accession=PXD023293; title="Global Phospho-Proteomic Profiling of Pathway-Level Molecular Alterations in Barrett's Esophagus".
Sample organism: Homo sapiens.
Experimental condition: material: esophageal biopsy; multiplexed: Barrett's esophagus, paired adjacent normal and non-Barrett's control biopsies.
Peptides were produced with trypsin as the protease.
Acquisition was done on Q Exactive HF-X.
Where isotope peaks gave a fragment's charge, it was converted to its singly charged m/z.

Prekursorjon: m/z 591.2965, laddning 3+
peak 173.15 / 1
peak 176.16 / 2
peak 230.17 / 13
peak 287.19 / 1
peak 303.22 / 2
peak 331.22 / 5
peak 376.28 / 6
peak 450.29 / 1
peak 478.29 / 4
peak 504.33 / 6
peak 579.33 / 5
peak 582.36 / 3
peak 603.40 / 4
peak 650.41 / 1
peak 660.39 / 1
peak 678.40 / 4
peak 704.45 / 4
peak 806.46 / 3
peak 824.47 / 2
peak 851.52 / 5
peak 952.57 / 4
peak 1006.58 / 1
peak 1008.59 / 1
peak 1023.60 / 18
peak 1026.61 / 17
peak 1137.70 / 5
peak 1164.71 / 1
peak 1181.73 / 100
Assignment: (tmt)-ASNC(cam)DEPMYVK(tmt) (confidence 50%); or something unlisted (confidence 50%)
Labelled peaks: {"cleaved tag": 230.17, "y1": 376.28}